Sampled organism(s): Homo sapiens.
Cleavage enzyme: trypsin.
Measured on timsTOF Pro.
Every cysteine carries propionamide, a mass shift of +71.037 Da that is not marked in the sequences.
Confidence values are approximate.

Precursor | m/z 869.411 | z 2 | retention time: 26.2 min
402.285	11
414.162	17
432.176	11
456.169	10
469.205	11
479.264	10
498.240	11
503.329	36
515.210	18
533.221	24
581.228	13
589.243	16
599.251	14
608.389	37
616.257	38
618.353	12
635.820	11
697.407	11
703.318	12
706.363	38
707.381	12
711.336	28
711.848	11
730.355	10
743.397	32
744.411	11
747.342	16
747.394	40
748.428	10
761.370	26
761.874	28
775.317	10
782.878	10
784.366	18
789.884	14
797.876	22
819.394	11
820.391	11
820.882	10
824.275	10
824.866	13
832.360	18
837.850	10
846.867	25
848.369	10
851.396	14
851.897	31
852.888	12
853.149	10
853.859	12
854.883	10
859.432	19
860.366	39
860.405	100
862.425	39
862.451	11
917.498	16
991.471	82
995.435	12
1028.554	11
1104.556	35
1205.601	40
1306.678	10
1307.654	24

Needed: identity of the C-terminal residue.
Arginine, symbol R.

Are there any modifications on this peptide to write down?
No, none to report.

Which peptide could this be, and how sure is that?
ESTNTTIEDEDTKVR
Estimated probability: 99%
Competing matches: none close

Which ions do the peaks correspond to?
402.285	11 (y3)
414.162	17 (b4-H2O)
432.176	11 (b4)
456.169	10 (?)
469.205	11 (?)
479.264	10 (?)
498.240	11 (?)
503.329	36 (y4)
515.210	18 (b5-H2O)
533.221	24 (b5)
581.228	13 (?)
589.243	16 (?)
599.251	14 (?)
608.389	37 (?)
616.257	38 (b6-H2O)
618.353	12 (y5)
635.820	11 (?)
697.407	11 (?)
703.318	12 (?)
706.363	38 (?)
707.381	12 (?)
711.336	28 (?)
711.848	11 (?)
730.355	10 (?)
743.397	32 (?)
744.411	11 (?)
747.342	16 (b7)
747.394	40 (y6)
748.428	10 (?)
761.370	26 (y13^2+)
761.874	28 (y13^2+ isotope)
775.317	10 (?)
782.878	10 (?)
784.366	18 (?)
789.884	14 (?)
797.876	22 (?)
819.394	11 (?)
820.391	11 (?)
820.882	10 (?)
824.275	10 (?)
824.866	13 (?)
832.360	18 (?)
837.850	10 (?)
846.867	25 (?)
848.369	10 (?)
851.396	14 (?)
851.897	31 (?)
852.888	12 (?)
853.149	10 (?)
853.859	12 (?)
854.883	10 (?)
859.432	19 (?)
860.366	39 (?)
860.405	100 (parent-H2O^2+)
862.425	39 (y7)
862.451	11 (?)
917.498	16 (?)
991.471	82 (y8)
995.435	12 (?)
1028.554	11 (?)
1104.556	35 (y9)
1205.601	40 (y10)
1306.678	10 (?)
1307.654	24 (?)

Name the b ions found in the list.
b4, b5 and b7.